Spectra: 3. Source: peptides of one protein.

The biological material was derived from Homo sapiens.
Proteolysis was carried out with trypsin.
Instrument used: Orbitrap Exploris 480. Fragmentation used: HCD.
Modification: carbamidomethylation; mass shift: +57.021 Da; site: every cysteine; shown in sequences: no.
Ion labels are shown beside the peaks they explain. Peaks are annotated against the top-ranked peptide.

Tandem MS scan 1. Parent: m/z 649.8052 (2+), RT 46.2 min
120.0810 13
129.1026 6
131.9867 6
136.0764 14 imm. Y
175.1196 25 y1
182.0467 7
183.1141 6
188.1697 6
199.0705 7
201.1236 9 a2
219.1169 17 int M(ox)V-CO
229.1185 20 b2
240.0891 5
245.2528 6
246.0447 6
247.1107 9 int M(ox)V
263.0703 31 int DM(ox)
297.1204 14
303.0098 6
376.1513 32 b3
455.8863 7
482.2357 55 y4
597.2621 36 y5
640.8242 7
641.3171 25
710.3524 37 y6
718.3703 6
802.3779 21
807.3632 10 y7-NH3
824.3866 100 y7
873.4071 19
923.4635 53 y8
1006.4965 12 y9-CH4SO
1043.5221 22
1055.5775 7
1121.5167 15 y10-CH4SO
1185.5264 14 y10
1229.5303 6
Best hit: IDM(ox)VNLDGSYR
Confidence: near certain, 99%

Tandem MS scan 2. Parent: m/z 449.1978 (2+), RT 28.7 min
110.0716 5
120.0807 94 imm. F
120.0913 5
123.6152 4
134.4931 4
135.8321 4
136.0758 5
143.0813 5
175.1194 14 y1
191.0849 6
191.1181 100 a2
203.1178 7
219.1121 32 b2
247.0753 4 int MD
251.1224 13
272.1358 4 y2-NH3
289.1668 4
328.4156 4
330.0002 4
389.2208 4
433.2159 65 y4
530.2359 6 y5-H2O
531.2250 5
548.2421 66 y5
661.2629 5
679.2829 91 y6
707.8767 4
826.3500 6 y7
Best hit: AFMDGSNR
Confidence: near certain, 99%

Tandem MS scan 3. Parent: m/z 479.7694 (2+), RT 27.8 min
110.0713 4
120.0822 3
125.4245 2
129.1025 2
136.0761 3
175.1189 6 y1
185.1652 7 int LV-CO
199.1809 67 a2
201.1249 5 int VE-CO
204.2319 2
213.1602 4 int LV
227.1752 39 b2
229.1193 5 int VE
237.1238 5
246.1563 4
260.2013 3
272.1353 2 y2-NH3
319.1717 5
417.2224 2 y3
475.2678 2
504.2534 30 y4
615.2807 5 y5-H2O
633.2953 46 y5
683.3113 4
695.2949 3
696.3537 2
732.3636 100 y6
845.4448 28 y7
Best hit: ILVESQNR
Confidence: near certain, 99%

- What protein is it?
  Low-density lipoprotein receptor-related protein 2 (LRP2, P98164).